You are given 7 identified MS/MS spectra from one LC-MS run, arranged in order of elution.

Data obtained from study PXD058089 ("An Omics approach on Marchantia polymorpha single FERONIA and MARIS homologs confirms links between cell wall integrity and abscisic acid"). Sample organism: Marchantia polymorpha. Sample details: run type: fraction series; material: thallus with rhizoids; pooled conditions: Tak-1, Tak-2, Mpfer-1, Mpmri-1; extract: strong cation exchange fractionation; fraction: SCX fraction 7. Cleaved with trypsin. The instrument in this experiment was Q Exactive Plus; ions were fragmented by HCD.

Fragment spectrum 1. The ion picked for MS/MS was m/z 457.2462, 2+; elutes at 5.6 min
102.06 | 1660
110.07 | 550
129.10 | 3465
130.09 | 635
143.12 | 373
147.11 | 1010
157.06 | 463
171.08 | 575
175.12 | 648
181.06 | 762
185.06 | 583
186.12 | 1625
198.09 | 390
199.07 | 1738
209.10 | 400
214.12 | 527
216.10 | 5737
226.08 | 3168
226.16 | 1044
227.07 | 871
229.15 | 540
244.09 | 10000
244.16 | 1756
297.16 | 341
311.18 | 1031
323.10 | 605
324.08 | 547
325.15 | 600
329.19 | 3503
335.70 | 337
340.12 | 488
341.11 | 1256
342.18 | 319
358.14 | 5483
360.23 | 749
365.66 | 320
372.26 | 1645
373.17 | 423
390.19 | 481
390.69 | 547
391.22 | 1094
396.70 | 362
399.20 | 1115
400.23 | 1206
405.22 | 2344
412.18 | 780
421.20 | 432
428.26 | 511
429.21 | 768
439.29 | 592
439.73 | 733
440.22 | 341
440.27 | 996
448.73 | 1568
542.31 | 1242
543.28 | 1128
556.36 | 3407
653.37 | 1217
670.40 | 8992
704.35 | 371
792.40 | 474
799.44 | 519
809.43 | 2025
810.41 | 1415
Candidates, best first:
1. NENVPGRK: 99%
What each peak is:
102.06 | 1660 <immonium E>
110.07 | 550 <unassigned>
129.10 | 3465 <y(1)-H2O>
130.09 | 635 <y(1)-NH3>
143.12 | 373 <unassigned>
147.11 | 1010 <y(1)>
157.06 | 463 <unassigned>
171.08 | 575 <unassigned>
175.12 | 648 <unassigned>
181.06 | 762 <unassigned>
185.06 | 583 <unassigned>
186.12 | 1625 <int NV-CO>
198.09 | 390 <unassigned>
199.07 | 1738 <unassigned>
209.10 | 400 <unassigned>
214.12 | 527 <int NV>
216.10 | 5737 <a(2)>
226.08 | 3168 <b(2)-H2O>
226.16 | 1044 <unassigned>
227.07 | 871 <b(2)-NH3>
229.15 | 540 <y(4)++>
244.09 | 10000 <b(2)>
244.16 | 1756 <unassigned>
297.16 | 341 <unassigned>
311.18 | 1031 <int PGR>
323.10 | 605 <unassigned>
324.08 | 547 <unassigned>
325.15 | 600 <unassigned>
329.19 | 3503 <unassigned>
335.70 | 337 <y(6)++>
340.12 | 488 <b(3)-H2O>
341.11 | 1256 <b(3)-NH3>
342.18 | 319 <unassigned>
358.14 | 5483 <b(3)>
360.23 | 749 <y(3)>
365.66 | 320 <unassigned>
372.26 | 1645 <unassigned>
373.17 | 423 <unassigned>
390.19 | 481 <unassigned>
390.69 | 547 <unassigned>
391.22 | 1094 <y(7)-H2O++>
396.70 | 362 <unassigned>
399.20 | 1115 <unassigned>
400.23 | 1206 <y(7)++>
405.22 | 2344 <unassigned>
412.18 | 780 <unassigned>
421.20 | 432 <unassigned>
428.26 | 511 <unassigned>
429.21 | 768 <unassigned>
439.29 | 592 <unassigned>
439.73 | 733 <unassigned>
440.22 | 341 <int ENVP>
440.27 | 996 <unassigned>
448.73 | 1568 <p-NH3++>
542.31 | 1242 <unassigned>
543.28 | 1128 <unassigned>
556.36 | 3407 <y(5)>
653.37 | 1217 <y(6)-NH3>
670.40 | 8992 <y(6)>
704.35 | 371 <unassigned>
792.40 | 474 <unassigned>
799.44 | 519 <y(7)>
809.43 | 2025 <unassigned>
810.41 | 1415 <unassigned>

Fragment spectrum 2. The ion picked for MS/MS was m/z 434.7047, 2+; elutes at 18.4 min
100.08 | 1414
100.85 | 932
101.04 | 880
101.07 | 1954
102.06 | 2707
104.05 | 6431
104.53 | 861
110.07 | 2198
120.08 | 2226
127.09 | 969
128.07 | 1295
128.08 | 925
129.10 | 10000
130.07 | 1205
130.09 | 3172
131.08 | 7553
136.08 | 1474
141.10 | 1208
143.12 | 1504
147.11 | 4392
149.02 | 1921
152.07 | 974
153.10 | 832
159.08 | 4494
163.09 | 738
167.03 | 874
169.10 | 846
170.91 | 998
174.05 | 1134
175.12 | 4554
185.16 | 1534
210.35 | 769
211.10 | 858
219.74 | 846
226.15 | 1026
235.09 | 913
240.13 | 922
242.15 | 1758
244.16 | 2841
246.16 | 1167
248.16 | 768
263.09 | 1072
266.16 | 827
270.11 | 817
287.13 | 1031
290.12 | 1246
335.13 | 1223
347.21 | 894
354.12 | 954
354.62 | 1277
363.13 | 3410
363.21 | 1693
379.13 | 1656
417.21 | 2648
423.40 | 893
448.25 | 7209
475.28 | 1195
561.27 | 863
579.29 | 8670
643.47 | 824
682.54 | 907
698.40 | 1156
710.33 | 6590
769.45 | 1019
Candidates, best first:
1. SAMMTTAR: 99%
What each peak is:
100.08 | 1414 <unassigned>
100.85 | 932 <unassigned>
101.04 | 880 <unassigned>
101.07 | 1954 <unassigned>
102.06 | 2707 <unassigned>
104.05 | 6431 <immonium M>
104.53 | 861 <unassigned>
110.07 | 2198 <unassigned>
120.08 | 2226 <unassigned>
127.09 | 969 <unassigned>
128.07 | 1295 <unassigned>
128.08 | 925 <unassigned>
129.10 | 10000 <unassigned>
130.07 | 1205 <unassigned>
130.09 | 3172 <unassigned>
131.08 | 7553 <a(2)>
136.08 | 1474 <unassigned>
141.10 | 1208 <unassigned>
143.12 | 1504 <unassigned>
147.11 | 4392 <unassigned>
149.02 | 1921 <unassigned>
152.07 | 974 <unassigned>
153.10 | 832 <unassigned>
159.08 | 4494 <b(2)>
163.09 | 738 <unassigned>
167.03 | 874 <unassigned>
169.10 | 846 <unassigned>
170.91 | 998 <unassigned>
174.05 | 1134 <unassigned>
175.12 | 4554 <y(1)>
185.16 | 1534 <unassigned>
210.35 | 769 <unassigned>
211.10 | 858 <unassigned>
219.74 | 846 <unassigned>
226.15 | 1026 <unassigned>
235.09 | 913 <unassigned>
240.13 | 922 <unassigned>
242.15 | 1758 <unassigned>
244.16 | 2841 <unassigned>
246.16 | 1167 <y(2)>
248.16 | 768 <unassigned>
263.09 | 1072 <unassigned>
266.16 | 827 <unassigned>
270.11 | 817 <unassigned>
287.13 | 1031 <unassigned>
290.12 | 1246 <b(3)>
335.13 | 1223 <unassigned>
347.21 | 894 <y(3)>
354.12 | 954 <unassigned>
354.62 | 1277 <unassigned>
363.13 | 3410 <unassigned>
363.21 | 1693 <unassigned>
379.13 | 1656 <unassigned>
417.21 | 2648 <unassigned>
423.40 | 893 <unassigned>
448.25 | 7209 <y(4)>
475.28 | 1195 <unassigned>
561.27 | 863 <unassigned>
579.29 | 8670 <y(5)>
643.47 | 824 <unassigned>
682.54 | 907 <unassigned>
698.40 | 1156 <unassigned>
710.33 | 6590 <y(6)>
769.45 | 1019 <unassigned>

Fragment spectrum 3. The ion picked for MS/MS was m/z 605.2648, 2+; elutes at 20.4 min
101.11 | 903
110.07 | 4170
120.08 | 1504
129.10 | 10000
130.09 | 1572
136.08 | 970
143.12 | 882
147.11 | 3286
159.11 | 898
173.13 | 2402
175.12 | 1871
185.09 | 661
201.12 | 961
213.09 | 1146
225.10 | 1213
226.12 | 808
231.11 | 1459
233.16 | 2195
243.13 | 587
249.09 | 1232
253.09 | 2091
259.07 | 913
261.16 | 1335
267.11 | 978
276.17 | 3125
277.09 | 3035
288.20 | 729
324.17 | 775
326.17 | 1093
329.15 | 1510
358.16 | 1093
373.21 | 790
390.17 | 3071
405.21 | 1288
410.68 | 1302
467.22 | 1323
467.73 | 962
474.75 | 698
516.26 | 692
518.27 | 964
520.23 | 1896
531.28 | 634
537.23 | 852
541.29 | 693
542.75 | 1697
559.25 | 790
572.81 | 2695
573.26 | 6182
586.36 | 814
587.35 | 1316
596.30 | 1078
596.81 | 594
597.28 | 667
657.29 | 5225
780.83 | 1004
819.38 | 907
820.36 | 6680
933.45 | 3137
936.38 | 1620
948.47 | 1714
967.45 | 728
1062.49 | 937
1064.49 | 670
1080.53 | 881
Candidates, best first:
1. M(ox)ELYHDETR: 99%
What each peak is:
101.11 | 903 <unassigned>
110.07 | 4170 <immonium H>
120.08 | 1504 <unassigned>
129.10 | 10000 <unassigned>
130.09 | 1572 <unassigned>
136.08 | 970 <immonium Y>
143.12 | 882 <unassigned>
147.11 | 3286 <unassigned>
159.11 | 898 <unassigned>
173.13 | 2402 <unassigned>
175.12 | 1871 <y(1)>
185.09 | 661 <unassigned>
201.12 | 961 <unassigned>
213.09 | 1146 <b(2)-CH4SO>
225.10 | 1213 <unassigned>
226.12 | 808 <unassigned>
231.11 | 1459 <unassigned>
233.16 | 2195 <unassigned>
243.13 | 587 <unassigned>
249.09 | 1232 <a(2)>
253.09 | 2091 <unassigned>
259.07 | 913 <b(2)-H2O>
261.16 | 1335 <unassigned>
267.11 | 978 <unassigned>
276.17 | 3125 <y(2)>
277.09 | 3035 <b(2)>
288.20 | 729 <unassigned>
324.17 | 775 <unassigned>
326.17 | 1093 <b(3)-CH4SO>
329.15 | 1510 <y(5)++>
358.16 | 1093 <unassigned>
373.21 | 790 <unassigned>
390.17 | 3071 <b(3)>
405.21 | 1288 <y(3)>
410.68 | 1302 <y(6)++>
467.22 | 1323 <y(7)++>
467.73 | 962 <unassigned>
474.75 | 698 <unassigned>
516.26 | 692 <unassigned>
518.27 | 964 <unassigned>
520.23 | 1896 <y(4)>
531.28 | 634 <unassigned>
537.23 | 852 <unassigned>
541.29 | 693 <unassigned>
542.75 | 1697 <unassigned>
559.25 | 790 <unassigned>
572.81 | 2695 <unassigned>
573.26 | 6182 <unassigned>
586.36 | 814 <unassigned>
587.35 | 1316 <unassigned>
596.30 | 1078 <unassigned>
596.81 | 594 <unassigned>
597.28 | 667 <unassigned>
657.29 | 5225 <y(5)>
780.83 | 1004 <unassigned>
819.38 | 907 <unassigned>
820.36 | 6680 <y(6)>
933.45 | 3137 <y(7)>
936.38 | 1620 <unassigned>
948.47 | 1714 <unassigned>
967.45 | 728 <unassigned>
1062.49 | 937 <y(8)>
1064.49 | 670 <unassigned>
1080.53 | 881 <unassigned>

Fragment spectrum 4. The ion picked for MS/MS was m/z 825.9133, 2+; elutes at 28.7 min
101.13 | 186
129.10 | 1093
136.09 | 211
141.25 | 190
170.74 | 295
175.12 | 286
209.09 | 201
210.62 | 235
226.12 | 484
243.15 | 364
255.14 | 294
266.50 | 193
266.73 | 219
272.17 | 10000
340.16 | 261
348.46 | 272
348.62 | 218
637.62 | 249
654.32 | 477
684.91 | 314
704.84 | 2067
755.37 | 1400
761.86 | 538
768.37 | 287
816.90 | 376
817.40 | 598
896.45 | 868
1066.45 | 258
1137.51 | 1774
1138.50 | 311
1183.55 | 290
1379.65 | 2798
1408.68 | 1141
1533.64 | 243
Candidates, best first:
1. KNPGAGGTNVPSSPDPR: 90%
What each peak is:
101.13 | 186 <unassigned>
129.10 | 1093 <unassigned>
136.09 | 211 <unassigned>
141.25 | 190 <unassigned>
170.74 | 295 <unassigned>
175.12 | 286 <y(1)>
209.09 | 201 <unassigned>
210.62 | 235 <unassigned>
226.12 | 484 <b(2)-NH3>
243.15 | 364 <b(2)>
255.14 | 294 <y(2)-NH3>
266.50 | 193 <unassigned>
266.73 | 219 <unassigned>
272.17 | 10000 <y(2)>
340.16 | 261 <int NPGA>
348.46 | 272 <unassigned>
348.62 | 218 <unassigned>
637.62 | 249 <unassigned>
654.32 | 477 <unassigned>
684.91 | 314 <unassigned>
704.84 | 2067 <y(15)++>
755.37 | 1400 <y(7)>
761.86 | 538 <y(16)++>
768.37 | 287 <unassigned>
816.90 | 376 <p-H2O++>
817.40 | 598 <p-NH3++>
896.45 | 868 <b(10)>
1066.45 | 258 <unassigned>
1137.51 | 1774 <unassigned>
1138.50 | 311 <unassigned>
1183.55 | 290 <y(12)>
1379.65 | 2798 <b(15)>
1408.68 | 1141 <y(15)>
1533.64 | 243 <unassigned>

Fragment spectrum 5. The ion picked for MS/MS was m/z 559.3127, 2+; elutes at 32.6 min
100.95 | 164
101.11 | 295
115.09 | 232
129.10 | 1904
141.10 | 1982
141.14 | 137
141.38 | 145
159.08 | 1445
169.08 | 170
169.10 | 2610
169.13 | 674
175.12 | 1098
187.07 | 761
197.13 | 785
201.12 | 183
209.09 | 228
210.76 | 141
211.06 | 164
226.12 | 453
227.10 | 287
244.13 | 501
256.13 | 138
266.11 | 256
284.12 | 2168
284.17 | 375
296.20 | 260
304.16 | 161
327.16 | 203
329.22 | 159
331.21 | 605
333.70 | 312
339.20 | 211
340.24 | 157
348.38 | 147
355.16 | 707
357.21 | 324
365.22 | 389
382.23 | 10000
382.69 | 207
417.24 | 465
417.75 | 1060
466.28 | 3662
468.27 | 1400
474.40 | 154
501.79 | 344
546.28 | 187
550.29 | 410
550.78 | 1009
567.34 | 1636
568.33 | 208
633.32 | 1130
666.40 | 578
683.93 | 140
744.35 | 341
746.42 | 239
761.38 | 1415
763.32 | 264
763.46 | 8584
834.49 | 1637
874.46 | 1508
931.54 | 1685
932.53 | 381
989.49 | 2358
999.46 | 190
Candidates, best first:
1. DAPAPVVHGVR: 90%
What each peak is:
100.95 | 164 <unassigned>
101.11 | 295 <unassigned>
115.09 | 232 <unassigned>
129.10 | 1904 <unassigned>
141.10 | 1982 <int AP-CO>
141.14 | 137 <unassigned>
141.38 | 145 <unassigned>
159.08 | 1445 <a(2)>
169.08 | 170 <unassigned>
169.10 | 2610 <int AP>
169.13 | 674 <int PV-CO>
175.12 | 1098 <y(1)>
187.07 | 761 <b(2)>
197.13 | 785 <int PV>
201.12 | 183 <unassigned>
209.09 | 228 <unassigned>
210.76 | 141 <unassigned>
211.06 | 164 <unassigned>
226.12 | 453 <unassigned>
227.10 | 287 <unassigned>
244.13 | 501 <unassigned>
256.13 | 138 <a(3)>
266.11 | 256 <b(3)-H2O>
284.12 | 2168 <b(3)>
284.17 | 375 <y(5)++>
296.20 | 260 <int PVV>
304.16 | 161 <unassigned>
327.16 | 203 <a(4)>
329.22 | 159 <unassigned>
331.21 | 605 <y(3)>
333.70 | 312 <y(6)++>
339.20 | 211 <unassigned>
340.24 | 157 <unassigned>
348.38 | 147 <unassigned>
355.16 | 707 <b(4)>
357.21 | 324 <unassigned>
365.22 | 389 <int PAPV>
382.23 | 10000 <y(7)++>
382.69 | 207 <unassigned>
417.24 | 465 <unassigned>
417.75 | 1060 <y(8)++>
466.28 | 3662 <y(9)++>
468.27 | 1400 <y(4)>
474.40 | 154 <unassigned>
501.79 | 344 <y(10)++>
546.28 | 187 <unassigned>
550.29 | 410 <unassigned>
550.78 | 1009 <unassigned>
567.34 | 1636 <y(5)>
568.33 | 208 <unassigned>
633.32 | 1130 <unassigned>
666.40 | 578 <y(6)>
683.93 | 140 <unassigned>
744.35 | 341 <unassigned>
746.42 | 239 <y(7)-NH3>
761.38 | 1415 <unassigned>
763.32 | 264 <unassigned>
763.46 | 8584 <y(7)>
834.49 | 1637 <y(8)>
874.46 | 1508 <unassigned>
931.54 | 1685 <y(9)>
932.53 | 381 <unassigned>
989.49 | 2358 <unassigned>
999.46 | 190 <unassigned>

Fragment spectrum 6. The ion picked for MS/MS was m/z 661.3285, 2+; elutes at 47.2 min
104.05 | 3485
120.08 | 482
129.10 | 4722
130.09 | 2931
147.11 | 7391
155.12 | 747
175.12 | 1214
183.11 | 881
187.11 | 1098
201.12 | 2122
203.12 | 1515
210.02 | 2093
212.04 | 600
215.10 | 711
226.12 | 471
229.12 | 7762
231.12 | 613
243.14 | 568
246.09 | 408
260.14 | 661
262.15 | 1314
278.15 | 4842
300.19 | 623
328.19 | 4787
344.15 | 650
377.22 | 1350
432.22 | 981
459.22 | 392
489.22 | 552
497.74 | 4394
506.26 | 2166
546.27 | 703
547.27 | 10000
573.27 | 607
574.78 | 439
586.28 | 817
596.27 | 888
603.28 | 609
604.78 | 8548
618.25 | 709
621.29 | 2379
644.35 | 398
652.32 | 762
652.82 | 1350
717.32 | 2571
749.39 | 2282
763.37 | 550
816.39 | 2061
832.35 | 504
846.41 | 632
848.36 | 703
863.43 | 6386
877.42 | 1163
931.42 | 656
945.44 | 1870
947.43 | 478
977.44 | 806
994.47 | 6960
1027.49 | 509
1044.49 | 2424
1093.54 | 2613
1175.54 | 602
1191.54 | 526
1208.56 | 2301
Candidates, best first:
1. IDVMNKDEVMK: 99%
What each peak is:
104.05 | 3485 <immonium M>
120.08 | 482 <unassigned>
129.10 | 4722 <y(1)-H2O>
130.09 | 2931 <y(1)-NH3>
147.11 | 7391 <y(1)>
155.12 | 747 <unassigned>
175.12 | 1214 <unassigned>
183.11 | 881 <unassigned>
187.11 | 1098 <int DV-CO>
201.12 | 2122 <a(2)>
203.12 | 1515 <int VM-CO>
210.02 | 2093 <unassigned>
212.04 | 600 <unassigned>
215.10 | 711 <int DV>
226.12 | 471 <unassigned>
229.12 | 7762 <b(2)>
231.12 | 613 <int VM>
243.14 | 568 <int NK>
246.09 | 408 <int MN>
260.14 | 661 <y(2)-H2O>
262.15 | 1314 <unassigned>
278.15 | 4842 <y(2)>
300.19 | 623 <a(3)>
328.19 | 4787 <b(3)>
344.15 | 650 <int DEV>
377.22 | 1350 <y(3)>
432.22 | 981 <y(7)++>
459.22 | 392 <b(4)>
489.22 | 552 <y(8)-NH3++>
497.74 | 4394 <y(8)++>
506.26 | 2166 <y(4)>
546.27 | 703 <unassigned>
547.27 | 10000 <y(9)++>
573.27 | 607 <b(5)>
574.78 | 439 <unassigned>
586.28 | 817 <unassigned>
596.27 | 888 <y(10)-NH3++>
603.28 | 609 <y(5)-H2O>
604.78 | 8548 <y(10)++>
618.25 | 709 <unassigned>
621.29 | 2379 <y(5)>
644.35 | 398 <unassigned>
652.32 | 762 <p-H2O++>
652.82 | 1350 <p-NH3++>
717.32 | 2571 <unassigned>
749.39 | 2282 <y(6)>
763.37 | 550 <unassigned>
816.39 | 2061 <b(7)>
832.35 | 504 <unassigned>
846.41 | 632 <y(7)-NH3>
848.36 | 703 <unassigned>
863.43 | 6386 <y(7)>
877.42 | 1163 <unassigned>
931.42 | 656 <unassigned>
945.44 | 1870 <b(8)>
947.43 | 478 <unassigned>
977.44 | 806 <y(8)-NH3>
994.47 | 6960 <y(8)>
1027.49 | 509 <unassigned>
1044.49 | 2424 <b(9)>
1093.54 | 2613 <y(9)>
1175.54 | 602 <b(10)>
1191.54 | 526 <y(10)-NH3>
1208.56 | 2301 <y(10)>

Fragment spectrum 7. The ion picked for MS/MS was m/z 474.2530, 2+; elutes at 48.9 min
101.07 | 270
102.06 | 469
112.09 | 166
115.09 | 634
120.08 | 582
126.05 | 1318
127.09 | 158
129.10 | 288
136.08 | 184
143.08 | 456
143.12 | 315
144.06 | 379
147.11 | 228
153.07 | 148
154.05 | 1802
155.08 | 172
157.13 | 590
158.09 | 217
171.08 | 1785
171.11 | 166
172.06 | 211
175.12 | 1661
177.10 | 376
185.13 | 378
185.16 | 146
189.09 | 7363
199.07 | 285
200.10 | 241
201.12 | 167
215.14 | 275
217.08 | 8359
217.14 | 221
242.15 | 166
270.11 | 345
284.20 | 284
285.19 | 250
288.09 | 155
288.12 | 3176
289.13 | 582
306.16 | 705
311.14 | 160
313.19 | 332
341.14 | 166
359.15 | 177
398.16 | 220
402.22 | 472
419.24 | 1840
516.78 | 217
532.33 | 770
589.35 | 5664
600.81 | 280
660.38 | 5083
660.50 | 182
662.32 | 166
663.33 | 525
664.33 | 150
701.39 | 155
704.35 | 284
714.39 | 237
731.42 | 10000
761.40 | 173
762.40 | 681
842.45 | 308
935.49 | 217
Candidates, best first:
1. SEAAGILMR: 99%
What each peak is:
101.07 | 270 <unassigned>
102.06 | 469 <immonium E>
112.09 | 166 <immonium R-NH3>
115.09 | 634 <int AA-CO>
120.08 | 582 <unassigned>
126.05 | 1318 <unassigned>
127.09 | 158 <unassigned>
129.10 | 288 <unassigned>
136.08 | 184 <unassigned>
143.08 | 456 <int AA>
143.12 | 315 <int GI-CO>
144.06 | 379 <unassigned>
147.11 | 228 <unassigned>
153.07 | 148 <unassigned>
154.05 | 1802 <unassigned>
155.08 | 172 <unassigned>
157.13 | 590 <unassigned>
158.09 | 217 <y(1)-NH3>
171.08 | 1785 <unassigned>
171.11 | 166 <int GI>
172.06 | 211 <unassigned>
175.12 | 1661 <y(1)>
177.10 | 376 <unassigned>
185.13 | 378 <unassigned>
185.16 | 146 <unassigned>
189.09 | 7363 <a(2)>
199.07 | 285 <b(2)-H2O>
200.10 | 241 <int AAG>
201.12 | 167 <unassigned>
215.14 | 275 <unassigned>
217.08 | 8359 <b(2)>
217.14 | 221 <unassigned>
242.15 | 166 <int AGI>
270.11 | 345 <b(3)-H2O>
284.20 | 284 <int GIL>
285.19 | 250 <unassigned>
288.09 | 155 <unassigned>
288.12 | 3176 <b(3)>
289.13 | 582 <y(2)-NH3>
306.16 | 705 <y(2)>
311.14 | 160 <unassigned>
313.19 | 332 <int AAGI>
341.14 | 166 <b(4)-H2O>
359.15 | 177 <b(4)>
398.16 | 220 <b(5)-H2O>
402.22 | 472 <y(3)-NH3>
419.24 | 1840 <y(3)>
516.78 | 217 <unassigned>
532.33 | 770 <y(4)>
589.35 | 5664 <y(5)>
600.81 | 280 <unassigned>
660.38 | 5083 <y(6)>
660.50 | 182 <unassigned>
662.32 | 166 <unassigned>
663.33 | 525 <unassigned>
664.33 | 150 <unassigned>
701.39 | 155 <unassigned>
704.35 | 284 <unassigned>
714.39 | 237 <y(7)-NH3>
731.42 | 10000 <y(7)>
761.40 | 173 <unassigned>
762.40 | 681 <unassigned>
842.45 | 308 <y(8)-H2O>
935.49 | 217 <unassigned>